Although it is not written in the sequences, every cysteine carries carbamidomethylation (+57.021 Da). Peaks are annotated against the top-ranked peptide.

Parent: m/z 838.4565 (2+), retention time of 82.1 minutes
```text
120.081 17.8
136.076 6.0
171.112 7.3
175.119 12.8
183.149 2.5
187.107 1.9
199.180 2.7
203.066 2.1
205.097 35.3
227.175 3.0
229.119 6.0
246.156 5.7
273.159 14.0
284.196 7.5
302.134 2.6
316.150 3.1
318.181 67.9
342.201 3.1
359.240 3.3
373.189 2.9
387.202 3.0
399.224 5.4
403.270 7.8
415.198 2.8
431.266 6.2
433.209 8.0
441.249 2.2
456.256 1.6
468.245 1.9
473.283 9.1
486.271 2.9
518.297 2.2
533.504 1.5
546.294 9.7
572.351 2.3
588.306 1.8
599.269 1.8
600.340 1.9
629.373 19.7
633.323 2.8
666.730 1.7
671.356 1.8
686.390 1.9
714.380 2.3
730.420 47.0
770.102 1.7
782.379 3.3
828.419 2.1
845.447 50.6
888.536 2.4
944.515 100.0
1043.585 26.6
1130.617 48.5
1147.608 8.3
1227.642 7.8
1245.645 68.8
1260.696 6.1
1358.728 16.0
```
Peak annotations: 120.08: imm. F, 171.11: int. GL, 175.12: y(1), 187.11: int. SV, 199.18: int. LL-CO, 203.07: int. N[Deamidated]S, 205.10: b(2), 227.18: int. LL, 229.12: int. LN[Deamidated], 246.16: y(2), 284.20: int. GLL, 302.13: int. N[Deamidated]SV, 316.15: int. LN[Deamidated]S, 318.18: b(3), 342.20: int. LLN[Deamidated], 359.24: y(3), 399.22: int. GLLN[Deamidated], 403.27: a(4), 431.27: b(4), 456.26: y(4)-NH3, 473.28: y(4), 518.30: a(5), 546.29: b(5), 572.35: y(5), 629.37: y(6), 633.32: b(6), 671.36: y(13)-NH3++, 714.38: b(7)-H2O, 730.42: y(7), 828.42: y(8)-NH3, 845.45: y(8), 944.52: y(9), 1043.59: y(10), 1130.62: y(11), 1227.64: y(12)-H2O, 1245.65: y(12), 1358.73: y(13)
Interpretation: FGLLN[Deamidated]SVVDTGVNLAR, secure, 99%
Mods: deamidation on N5
Formula: C74H122N20O24
Calculated monoisotopic mass: 1674.8941 Da
Intensity explained: 89%
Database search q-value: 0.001
Observed mass: 1674.898 Da

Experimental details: The sample was sourced from Capra hircus. Rumen fluid bead-beaten in SDS/DTT lysis buffer, short SDS-PAGE clean-up, in-gel trypsin digestion, C18 ZipTip; nano-LC-MS/MS on Q Exactive HF, label-free quantification (FragPipe/MSFragger, IonQuant). Conditions of this sample: material: rumen fluid. Protease for the digest: trypsin. What were the spectra measured on? Q Exactive HF.